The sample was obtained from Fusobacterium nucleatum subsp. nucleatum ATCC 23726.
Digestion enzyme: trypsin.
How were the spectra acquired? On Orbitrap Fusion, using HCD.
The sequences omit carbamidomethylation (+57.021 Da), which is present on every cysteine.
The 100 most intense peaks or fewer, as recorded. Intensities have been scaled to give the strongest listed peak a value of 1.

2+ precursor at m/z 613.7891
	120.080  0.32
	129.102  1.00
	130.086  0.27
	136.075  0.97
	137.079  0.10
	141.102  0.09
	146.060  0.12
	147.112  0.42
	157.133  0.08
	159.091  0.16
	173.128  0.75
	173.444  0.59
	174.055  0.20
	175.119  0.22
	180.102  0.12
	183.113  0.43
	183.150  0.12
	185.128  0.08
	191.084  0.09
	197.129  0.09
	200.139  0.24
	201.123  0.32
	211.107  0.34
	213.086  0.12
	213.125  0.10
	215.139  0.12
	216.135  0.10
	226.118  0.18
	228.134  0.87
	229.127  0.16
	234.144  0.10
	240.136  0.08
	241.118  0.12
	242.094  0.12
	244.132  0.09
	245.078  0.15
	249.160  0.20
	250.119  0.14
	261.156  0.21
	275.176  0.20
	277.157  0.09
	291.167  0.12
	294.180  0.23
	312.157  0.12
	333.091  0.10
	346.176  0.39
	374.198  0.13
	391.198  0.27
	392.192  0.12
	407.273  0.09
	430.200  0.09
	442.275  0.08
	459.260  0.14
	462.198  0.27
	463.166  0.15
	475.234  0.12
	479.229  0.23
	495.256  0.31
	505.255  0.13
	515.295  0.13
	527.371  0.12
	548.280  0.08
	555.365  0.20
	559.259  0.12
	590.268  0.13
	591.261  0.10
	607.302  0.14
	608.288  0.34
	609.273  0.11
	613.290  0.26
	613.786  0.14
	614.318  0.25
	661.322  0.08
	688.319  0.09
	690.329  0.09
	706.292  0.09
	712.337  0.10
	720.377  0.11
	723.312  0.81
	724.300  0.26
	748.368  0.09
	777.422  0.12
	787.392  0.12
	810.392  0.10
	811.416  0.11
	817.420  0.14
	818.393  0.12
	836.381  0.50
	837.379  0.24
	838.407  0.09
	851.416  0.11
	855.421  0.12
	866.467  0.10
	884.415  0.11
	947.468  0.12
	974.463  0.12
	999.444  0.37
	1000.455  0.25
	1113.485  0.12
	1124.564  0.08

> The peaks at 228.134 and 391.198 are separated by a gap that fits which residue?
Here the gap is 163.064, a match for tyrosine (Y) with its residue mass of 163.063.

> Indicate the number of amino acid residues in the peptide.
9 residues in total.

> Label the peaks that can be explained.
147.112 is y1 +K, 261.156 is y2 +N, 479.229 is y3 +W[Dioxidation], 836.381 is y6 +LDE, 999.444 is y7 +Y, 1113.485 is y8 +N, 228.134 is b2 +LN, 391.198 is b3 +Y, 129.102 is y1-H2O, 130.086 is y1-NH3, 244.132 is y2-NH3, 462.198 is y3-NH3, 211.107 is b2-NH3, 200.139 is a2, 613.786 is p++, 136.075 is Y immonium, 159.091 is W immonium, 137.079 is Y immonium isotope, 837.379 is y6 isotope, 1000.455 is y7 isotope

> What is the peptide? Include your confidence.
LNYLDEW[Dioxidation]NK - 0.90

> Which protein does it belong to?
DegT/DnrJ/EryC1/StrS aminotransferase family protein (degT, D5RFH1), residues 280 to 288.

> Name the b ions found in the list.
b2 and b3.

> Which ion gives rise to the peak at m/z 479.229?
m/z 479.229 represents y3, namely the last 3 residues (WNK), charge 1+.

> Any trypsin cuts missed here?
None were missed.